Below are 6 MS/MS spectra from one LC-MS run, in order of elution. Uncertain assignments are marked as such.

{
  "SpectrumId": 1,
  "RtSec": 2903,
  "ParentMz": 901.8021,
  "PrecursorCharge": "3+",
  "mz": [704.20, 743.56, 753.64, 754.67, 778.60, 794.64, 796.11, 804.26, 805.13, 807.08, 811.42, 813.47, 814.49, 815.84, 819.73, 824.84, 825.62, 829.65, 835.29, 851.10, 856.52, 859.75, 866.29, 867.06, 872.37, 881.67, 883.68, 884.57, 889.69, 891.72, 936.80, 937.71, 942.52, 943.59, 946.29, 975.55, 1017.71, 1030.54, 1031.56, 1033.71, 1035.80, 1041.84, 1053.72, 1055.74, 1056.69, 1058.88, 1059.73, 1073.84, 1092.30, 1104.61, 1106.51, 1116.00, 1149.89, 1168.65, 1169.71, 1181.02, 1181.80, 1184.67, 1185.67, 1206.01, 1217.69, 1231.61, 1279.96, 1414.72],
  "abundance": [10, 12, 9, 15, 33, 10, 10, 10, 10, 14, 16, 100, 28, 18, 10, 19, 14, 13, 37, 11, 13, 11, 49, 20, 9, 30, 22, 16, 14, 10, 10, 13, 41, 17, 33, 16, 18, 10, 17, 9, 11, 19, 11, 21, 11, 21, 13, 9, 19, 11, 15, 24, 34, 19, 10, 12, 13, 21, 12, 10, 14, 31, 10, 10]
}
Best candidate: ELYSQTQ(+0.98)AILNKEEIEPEIMPVK (prob. 60%) / ELYSQTQAILN(+0.98)KEEIEPEIMPVK (prob. 20%) / ELYSQ(+0.98)TQAILNKEEIEPEIMPVK (prob. 15%)
Same sequence; the site is what is uncertain.
Species: Bacillus subtilis
Precursor neutral mass: 2702.384 Da
Peak identities, taking the likeliest candidate:
778.60,y13^2+
813.47,y7
814.49,y7 13C
824.84,b14^2+
835.29,y14^2+
881.67,b15^2+
891.72,y15^2+
942.52,y8
943.59,y8 13C
946.29,b16^2+
1055.74,y9
1056.69,y9 13C
1149.89,y20^2+
1181.02,b20^2+
1184.67,y10
1185.67,y10 13C
1231.61,y21^2+

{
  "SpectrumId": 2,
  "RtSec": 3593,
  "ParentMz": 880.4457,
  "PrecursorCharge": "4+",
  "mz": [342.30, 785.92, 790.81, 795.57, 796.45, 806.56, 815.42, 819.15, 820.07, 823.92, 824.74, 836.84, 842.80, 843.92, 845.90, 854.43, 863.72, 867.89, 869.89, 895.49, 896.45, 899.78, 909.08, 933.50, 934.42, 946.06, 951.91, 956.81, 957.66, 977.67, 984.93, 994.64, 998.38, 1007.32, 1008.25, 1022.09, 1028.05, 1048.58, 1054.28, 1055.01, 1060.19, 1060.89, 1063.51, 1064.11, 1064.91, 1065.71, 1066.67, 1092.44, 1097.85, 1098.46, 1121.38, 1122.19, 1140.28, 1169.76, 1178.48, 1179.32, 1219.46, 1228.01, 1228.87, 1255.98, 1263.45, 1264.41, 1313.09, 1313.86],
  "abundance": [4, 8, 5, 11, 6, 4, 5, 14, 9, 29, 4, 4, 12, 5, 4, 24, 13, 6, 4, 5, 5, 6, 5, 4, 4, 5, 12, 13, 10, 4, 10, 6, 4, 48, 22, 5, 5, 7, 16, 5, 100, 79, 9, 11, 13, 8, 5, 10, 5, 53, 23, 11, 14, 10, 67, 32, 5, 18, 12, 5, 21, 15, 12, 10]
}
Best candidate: LNNPEVEVVAVNDLTDANMLAHLLQYDSVHGK (prob. 99%)
Molecular formula: C153H244N42O51S
Explained intensity: 40%
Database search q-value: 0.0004
Species: Bacillus subtilis
Precursor neutral mass: 3517.754 Da
Termini: one end was not made by the enzyme
Peak identities:
342.30,b3
806.56,y14^2+
842.80,y23^3+
863.72,y15^2+
895.49,b8
933.50,y8
956.81,y17^2+
994.64,b9
1007.32,y18^2+
1048.58,b10-NH3
1060.19,y29^3+
1063.51,y19^2+
1121.38,y20^2+
1178.48,y21^2+
1228.01,y22^2+ or b23-H2O^2+
1263.45,y23^2+
1313.09,y24^2+

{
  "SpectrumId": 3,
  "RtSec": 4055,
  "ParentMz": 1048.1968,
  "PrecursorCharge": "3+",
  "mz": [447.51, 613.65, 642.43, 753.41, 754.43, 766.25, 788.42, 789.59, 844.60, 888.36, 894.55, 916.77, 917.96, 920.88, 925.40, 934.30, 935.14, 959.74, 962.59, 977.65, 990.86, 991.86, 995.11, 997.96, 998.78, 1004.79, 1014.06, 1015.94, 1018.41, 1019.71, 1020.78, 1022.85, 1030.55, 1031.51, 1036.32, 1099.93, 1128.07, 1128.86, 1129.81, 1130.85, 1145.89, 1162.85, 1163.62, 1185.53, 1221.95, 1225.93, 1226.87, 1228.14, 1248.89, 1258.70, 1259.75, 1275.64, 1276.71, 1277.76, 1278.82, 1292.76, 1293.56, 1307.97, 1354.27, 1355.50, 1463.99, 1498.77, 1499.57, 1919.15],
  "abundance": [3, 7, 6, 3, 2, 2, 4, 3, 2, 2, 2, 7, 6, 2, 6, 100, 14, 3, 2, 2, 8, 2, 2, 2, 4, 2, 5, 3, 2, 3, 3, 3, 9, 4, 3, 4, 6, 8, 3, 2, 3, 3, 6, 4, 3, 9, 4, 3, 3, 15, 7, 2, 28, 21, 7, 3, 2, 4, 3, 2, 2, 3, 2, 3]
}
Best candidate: VSESGVESLGFAIPSNDVEPIVDQLLQN(+0.98)GK (prob. 65%) / VSESGVESLGFAIPSNDVEPIVDQLLQ(+0.98)NGK (prob. 15%) / VSESGVESLGFAIPSNDVEPIVDQ(+0.98)LLQNGK (prob. 10%)
Same sequence; the site is what is uncertain.
Species: Bacillus subtilis
Precursor neutral mass: 3141.569 Da
Peak identities, taking the likeliest candidate:
447.51,y4
613.65,y11^2+
916.77,y8
934.30,y17^2+
959.74,b19^2+
990.86,y18^2+
998.78,y9-NH3
1099.93,y20^2+
1128.86,y10
1129.81,y10 13C
1163.62,b12
1225.93,y11
1258.70,b13-H2O
1259.75,b13-H2O 13C
1276.71,b13
1277.76,b13 13C

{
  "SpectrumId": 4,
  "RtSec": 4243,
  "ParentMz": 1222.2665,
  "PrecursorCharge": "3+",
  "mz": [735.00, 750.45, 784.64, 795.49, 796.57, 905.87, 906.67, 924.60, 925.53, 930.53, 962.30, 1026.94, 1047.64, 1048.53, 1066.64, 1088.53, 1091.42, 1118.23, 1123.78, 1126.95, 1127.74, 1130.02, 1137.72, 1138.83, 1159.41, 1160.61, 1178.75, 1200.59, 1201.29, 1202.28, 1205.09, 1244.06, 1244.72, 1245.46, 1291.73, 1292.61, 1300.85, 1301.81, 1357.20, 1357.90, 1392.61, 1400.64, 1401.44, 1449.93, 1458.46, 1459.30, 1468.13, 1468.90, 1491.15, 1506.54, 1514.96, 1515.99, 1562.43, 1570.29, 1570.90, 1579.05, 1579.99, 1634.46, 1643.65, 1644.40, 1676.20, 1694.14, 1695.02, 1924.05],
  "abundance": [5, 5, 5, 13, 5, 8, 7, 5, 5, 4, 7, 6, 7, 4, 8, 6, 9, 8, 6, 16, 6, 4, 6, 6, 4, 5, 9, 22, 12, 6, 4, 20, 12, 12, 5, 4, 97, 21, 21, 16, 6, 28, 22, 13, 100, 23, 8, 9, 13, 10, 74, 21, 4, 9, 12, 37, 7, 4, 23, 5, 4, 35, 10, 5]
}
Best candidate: MFTEQLDSIISFAEELNEVN(+0.98)TDNVEPTTHVLK (prob. 45%) / MFTEQLDSIISFAEELNEVNTDN(+0.98)VEPTTHVLK (prob. 30%) / MFTEQLDSIISFAEELN(+0.98)EVNTDNVEPTTHVLK (prob. 5%)
Same sequence; the site is what is uncertain.
Species: Bacillus subtilis
Precursor neutral mass: 3663.778 Da
Peak identities, taking the likeliest candidate:
735.00,y13^2+
750.45,b6
784.64,y14^2+
795.49,y7
796.57,y7 13C
905.87,y16^2+
924.60,y8
1026.94,y18^2+
1091.42,y19^2+
1118.23,y20-H2O^2+
1126.95,y20^2+
1137.72,y10
1160.61,b10-H2O
1178.75,b10 or y31^3+
1200.59,y21^2+
1244.06,y22^2+
1291.73,y23-H2O^2+
1300.85,y23^2+
1357.20,y24^2+
1400.64,y25^2+
1458.46,y26^2+
1468.90,y13
1514.96,y27^2+
1579.05,y28^2+
1634.46,y29-H2O^2+
1643.65,y29^2+
1694.14,y30^2+
1924.05,y17

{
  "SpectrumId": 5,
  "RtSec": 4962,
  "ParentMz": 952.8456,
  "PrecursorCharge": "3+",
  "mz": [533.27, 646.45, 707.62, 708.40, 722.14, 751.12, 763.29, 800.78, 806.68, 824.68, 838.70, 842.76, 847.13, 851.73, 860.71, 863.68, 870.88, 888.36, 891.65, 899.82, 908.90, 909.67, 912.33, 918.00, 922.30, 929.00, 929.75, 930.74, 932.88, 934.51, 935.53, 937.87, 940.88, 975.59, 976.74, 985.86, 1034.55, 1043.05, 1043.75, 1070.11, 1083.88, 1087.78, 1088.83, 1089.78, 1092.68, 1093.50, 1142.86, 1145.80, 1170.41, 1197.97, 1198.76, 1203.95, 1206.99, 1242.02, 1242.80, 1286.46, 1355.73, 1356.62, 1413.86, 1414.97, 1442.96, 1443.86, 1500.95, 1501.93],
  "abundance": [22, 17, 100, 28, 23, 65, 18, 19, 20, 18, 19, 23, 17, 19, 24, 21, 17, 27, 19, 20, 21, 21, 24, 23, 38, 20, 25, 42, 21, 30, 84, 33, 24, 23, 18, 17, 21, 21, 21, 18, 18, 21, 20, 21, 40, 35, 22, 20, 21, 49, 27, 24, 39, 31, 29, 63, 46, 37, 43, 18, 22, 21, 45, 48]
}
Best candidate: DGISAEVVDLRTVSPLDIDTIIASVEK via the M+1 peak (prob. 80%)
Precursor neutral mass: 2855.515 Da (M+1 peak)
Peak identities:
533.27,y5
646.45,y6
707.62,y13^2+
722.14,b14^2+
751.12,y14^2+
800.78,y15^2+
860.71,y8
929.00,y17^2+
975.59,y9
976.74,y9 13C
985.86,y18^2+
1043.05,y19^2+
1092.68,y20^2+
1197.97,b23^2+
1203.95,y11
1206.99,y22^2+
1413.86,y13
1414.97,y13 13C
1442.96,b14
1443.86,b14 13C
1500.95,y14
1501.93,y14 13C

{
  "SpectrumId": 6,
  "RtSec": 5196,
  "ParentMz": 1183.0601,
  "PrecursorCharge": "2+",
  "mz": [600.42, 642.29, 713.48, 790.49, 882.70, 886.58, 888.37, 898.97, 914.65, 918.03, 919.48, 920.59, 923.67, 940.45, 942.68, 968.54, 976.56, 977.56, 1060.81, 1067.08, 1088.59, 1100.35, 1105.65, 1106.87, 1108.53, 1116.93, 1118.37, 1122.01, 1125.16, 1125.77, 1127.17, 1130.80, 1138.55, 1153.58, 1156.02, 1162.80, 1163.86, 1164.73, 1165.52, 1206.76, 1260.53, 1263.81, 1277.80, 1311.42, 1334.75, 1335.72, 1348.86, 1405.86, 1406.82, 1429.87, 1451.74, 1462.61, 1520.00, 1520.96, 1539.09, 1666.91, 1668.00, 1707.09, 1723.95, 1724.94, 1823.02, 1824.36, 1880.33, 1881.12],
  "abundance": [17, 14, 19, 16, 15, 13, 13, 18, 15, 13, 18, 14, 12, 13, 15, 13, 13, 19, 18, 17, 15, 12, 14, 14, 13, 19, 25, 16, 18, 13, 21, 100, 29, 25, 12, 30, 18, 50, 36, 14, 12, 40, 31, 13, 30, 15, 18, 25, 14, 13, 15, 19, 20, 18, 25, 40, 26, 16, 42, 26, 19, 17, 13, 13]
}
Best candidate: NEEIGVGFNAATGEWVNM(+57.02)IEK (prob. 30%) / NEEIGVGFNAATGEWVNMIE(+57.02)K (prob. 20%) / NEEIGVGFNAATGE(+57.02)WVNMIEK (prob. 10%)
Same sequence; the site is what is uncertain.
Precursor neutral mass: 2364.106 Da
Peak identities, taking the likeliest candidate:
790.49,y6
942.68,b9-H2O
976.56,y7
1105.65,y8
1162.80,y9
1163.86,y9 13C
1263.81,y10
1334.75,y11
1335.72,y11 13C
1405.86,y12
1406.82,y12 13C
1520.00,y13
1520.96,y13 13C
1666.91,y14
1668.00,y14 13C
1723.95,y15
1724.94,y15 13C
1823.02,y16

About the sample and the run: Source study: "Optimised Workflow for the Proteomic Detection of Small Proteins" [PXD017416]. The sample analysed here came from Bacillus subtilis subsp. subtilis str. 168. The sample: strain: 168 trp+; material: cells (intracellular proteins); extract: Lys-C digest; method: LTQ Orbitrap Elite, CID. Dissociation method: CID. Fragment m/z values are accurate only to about 0.5.